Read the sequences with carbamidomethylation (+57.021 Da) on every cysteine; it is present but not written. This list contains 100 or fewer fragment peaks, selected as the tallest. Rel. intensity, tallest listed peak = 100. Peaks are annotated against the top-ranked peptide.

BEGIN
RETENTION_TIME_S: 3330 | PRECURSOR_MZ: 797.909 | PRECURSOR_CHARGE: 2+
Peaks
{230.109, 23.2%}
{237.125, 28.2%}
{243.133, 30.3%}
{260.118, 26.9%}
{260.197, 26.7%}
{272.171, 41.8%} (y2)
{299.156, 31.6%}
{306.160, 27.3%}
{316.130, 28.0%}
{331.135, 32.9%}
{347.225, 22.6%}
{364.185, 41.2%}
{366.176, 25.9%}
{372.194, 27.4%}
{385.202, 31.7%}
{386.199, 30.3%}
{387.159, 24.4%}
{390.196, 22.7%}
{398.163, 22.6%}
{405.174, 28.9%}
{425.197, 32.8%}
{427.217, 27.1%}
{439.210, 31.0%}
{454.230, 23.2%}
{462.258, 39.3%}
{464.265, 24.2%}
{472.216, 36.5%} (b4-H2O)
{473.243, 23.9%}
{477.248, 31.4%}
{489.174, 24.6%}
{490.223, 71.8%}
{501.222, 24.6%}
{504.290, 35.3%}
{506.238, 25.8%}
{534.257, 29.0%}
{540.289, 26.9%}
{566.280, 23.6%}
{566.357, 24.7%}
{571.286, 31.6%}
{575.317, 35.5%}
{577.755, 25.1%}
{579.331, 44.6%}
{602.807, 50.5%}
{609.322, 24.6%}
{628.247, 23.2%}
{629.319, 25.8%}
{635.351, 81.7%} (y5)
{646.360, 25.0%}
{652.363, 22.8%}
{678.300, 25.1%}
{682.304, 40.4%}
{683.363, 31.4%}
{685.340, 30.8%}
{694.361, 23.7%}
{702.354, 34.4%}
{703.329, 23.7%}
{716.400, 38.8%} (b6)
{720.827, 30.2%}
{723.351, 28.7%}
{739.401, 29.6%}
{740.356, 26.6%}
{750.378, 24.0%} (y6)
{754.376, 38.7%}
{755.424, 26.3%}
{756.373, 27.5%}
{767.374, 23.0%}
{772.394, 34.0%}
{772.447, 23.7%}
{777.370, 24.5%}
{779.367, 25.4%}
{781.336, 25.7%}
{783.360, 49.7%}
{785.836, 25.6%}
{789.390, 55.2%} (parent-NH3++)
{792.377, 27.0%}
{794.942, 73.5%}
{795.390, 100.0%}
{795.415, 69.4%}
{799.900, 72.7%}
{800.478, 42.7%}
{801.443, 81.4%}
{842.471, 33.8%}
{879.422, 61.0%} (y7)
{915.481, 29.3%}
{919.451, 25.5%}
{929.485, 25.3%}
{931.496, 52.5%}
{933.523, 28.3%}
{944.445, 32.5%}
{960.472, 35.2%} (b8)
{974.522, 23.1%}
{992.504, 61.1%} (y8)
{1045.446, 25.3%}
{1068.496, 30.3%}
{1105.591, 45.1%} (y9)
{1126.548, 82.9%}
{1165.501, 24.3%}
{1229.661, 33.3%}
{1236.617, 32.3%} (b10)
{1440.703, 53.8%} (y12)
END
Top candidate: [Delta:H(2)C(2)]-KGYDIIEDLYSPR
Probability: 80%

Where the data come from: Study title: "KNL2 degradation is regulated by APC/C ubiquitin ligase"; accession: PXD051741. The sample was obtained from Arabidopsis thaliana. Conditions of this sample: extract: IgG bead affinity purification, in-gel tryptic digest. Peptides were produced with trypsin as the protease. Tandem mass spectra were obtained on maXis.